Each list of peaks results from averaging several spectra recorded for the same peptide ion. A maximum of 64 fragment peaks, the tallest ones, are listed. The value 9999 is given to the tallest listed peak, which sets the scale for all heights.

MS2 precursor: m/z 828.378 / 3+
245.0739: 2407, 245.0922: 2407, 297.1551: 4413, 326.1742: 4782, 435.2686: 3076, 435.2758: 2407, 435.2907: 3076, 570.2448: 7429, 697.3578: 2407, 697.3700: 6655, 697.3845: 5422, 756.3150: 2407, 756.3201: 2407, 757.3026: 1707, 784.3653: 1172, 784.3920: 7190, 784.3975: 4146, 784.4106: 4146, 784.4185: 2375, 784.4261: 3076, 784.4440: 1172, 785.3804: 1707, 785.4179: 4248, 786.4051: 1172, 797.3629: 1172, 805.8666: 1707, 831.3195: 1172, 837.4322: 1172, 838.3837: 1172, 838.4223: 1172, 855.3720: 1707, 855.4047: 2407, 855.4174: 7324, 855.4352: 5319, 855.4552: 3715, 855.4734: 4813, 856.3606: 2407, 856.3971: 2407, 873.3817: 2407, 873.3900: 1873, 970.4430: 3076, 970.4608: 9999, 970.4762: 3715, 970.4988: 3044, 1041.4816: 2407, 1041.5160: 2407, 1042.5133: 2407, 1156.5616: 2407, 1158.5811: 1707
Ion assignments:
y3 +LFR 435.2686
y5 +FD 697.3700
y6 +S 784.3975
y7 +A 855.4352
y8 +D 970.4608
y9 +A 1041.5160
y14^2+ 805.8666
b9 873.3900
b10 +P 970.4430
y7-H2O 837.4322
y7-NH3 838.4223
y10-NH3^2+ 570.2448
y14-NH3^2+ 797.3629
b4-H2O 297.1551
b9-H2O 855.3720
b9-NH3 856.3606
int(PLD) 326.1742
y9 isotope 1042.5133
Assignment: AAATVENSEPLDEDADASFDLFR
Confidence: fairly confident, 90%
Mods: none | Chemical formula: C106H159N27O42 | Cleavages seen: 8 of 22 | Order not fixed by the main ion series: A1-E9, L11-D14, F19-D20, L21-R23

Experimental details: The sample derives from Zea mays. Precursors were fragmented using CID.